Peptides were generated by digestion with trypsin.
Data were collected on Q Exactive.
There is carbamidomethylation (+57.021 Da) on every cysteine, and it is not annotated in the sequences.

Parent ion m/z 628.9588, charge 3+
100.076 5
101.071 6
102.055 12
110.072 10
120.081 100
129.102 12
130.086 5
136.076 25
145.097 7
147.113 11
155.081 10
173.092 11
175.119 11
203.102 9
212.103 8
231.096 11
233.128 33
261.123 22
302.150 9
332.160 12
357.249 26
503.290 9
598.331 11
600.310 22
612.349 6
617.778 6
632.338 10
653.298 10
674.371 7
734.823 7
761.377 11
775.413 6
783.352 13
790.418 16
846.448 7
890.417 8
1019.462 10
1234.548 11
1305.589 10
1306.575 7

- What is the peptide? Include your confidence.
  ATFPYASQEEEEAERK, 99%

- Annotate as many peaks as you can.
  101.071 imm. Q, 102.055 imm. E, 120.081 imm. F, 129.102 y1-H2O, 130.086 y1-NH3, 136.076 imm. Y, 145.097 a2, 147.113 y1, 155.081 b2-H2O, 173.092 b2, 233.128 int PY-CO, 261.123 int PY, 302.150 b3-H2O, 332.160 int PYA, 503.290 y4, 617.778 y10++, 632.338 y5, 653.298 y11++, 734.823 y12++, 761.377 y6, 783.352 y13++, 890.417 y7, 1019.462 y8, 1234.548 y10, 1305.589 y11

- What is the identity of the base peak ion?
  Identity of m/z 120.081: imm. F - the immonium ion of phenylalanine.